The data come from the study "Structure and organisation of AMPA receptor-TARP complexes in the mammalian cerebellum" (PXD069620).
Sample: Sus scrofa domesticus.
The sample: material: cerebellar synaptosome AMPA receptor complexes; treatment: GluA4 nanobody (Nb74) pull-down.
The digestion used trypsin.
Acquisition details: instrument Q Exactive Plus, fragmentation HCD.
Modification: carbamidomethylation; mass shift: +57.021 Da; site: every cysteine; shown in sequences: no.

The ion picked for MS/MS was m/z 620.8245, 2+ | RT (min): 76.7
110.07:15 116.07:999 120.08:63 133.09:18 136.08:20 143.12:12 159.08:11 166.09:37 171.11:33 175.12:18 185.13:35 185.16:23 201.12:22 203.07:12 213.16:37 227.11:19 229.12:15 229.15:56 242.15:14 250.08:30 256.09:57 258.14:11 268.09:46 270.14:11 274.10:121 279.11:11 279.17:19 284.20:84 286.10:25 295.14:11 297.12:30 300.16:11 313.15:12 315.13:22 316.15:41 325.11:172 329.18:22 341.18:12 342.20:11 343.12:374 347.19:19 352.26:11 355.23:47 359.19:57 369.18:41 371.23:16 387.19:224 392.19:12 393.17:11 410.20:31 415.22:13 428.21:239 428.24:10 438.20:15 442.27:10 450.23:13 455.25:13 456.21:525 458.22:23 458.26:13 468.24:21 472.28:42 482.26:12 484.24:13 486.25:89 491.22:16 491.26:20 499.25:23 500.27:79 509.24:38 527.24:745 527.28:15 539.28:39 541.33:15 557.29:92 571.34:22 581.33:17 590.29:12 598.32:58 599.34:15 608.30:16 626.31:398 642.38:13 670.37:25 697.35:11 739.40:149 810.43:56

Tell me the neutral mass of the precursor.
1239.634 Da [(m/z − 1.00728) × 2].

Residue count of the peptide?
It contains 13 residues.

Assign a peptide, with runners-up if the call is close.
(pyro)-QSSGLAVIASDLP
Conf.: high, 99%

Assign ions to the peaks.
116.07 = y1, 143.12 = internal GL-CO, 159.08 = internal AS, 171.11 = internal GL, 185.13 = internal LA, 185.16 = internal VI-CO, 201.12 = internal DL-CO, 203.07 = internal SD, 213.16 = internal VI, 229.12 = internal DL, 229.15 = y2, 242.15 = internal GLA, 256.09 = internal ASD-H2O, 258.14 = internal SGL, 268.09 = b3-H2O, 274.10 = internal ASD, 284.20 = internal LAV, 286.10 = b3, 315.13 = a4, 316.15 = internal SDL, 325.11 = b4-H2O, 329.18 = internal SGLA, 343.12 = b4, 355.23 = internal AVIA, 371.23 = internal VIAS, 387.19 = internal IASD, 428.21 = a5, 438.20 = b5-H2O, 456.21 = b5, 484.24 = y5-H2O, 499.25 = a6, 509.24 = b6-H2O, 527.24 = b6, 598.32 = a7, 608.30 = b7-H2O, 626.31 = b7, 739.40 = b8, 810.43 = b9

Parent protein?
Glutamate receptor (A0A480ECV5), residues 890 to 902; it is shared, with other genes numbering 3.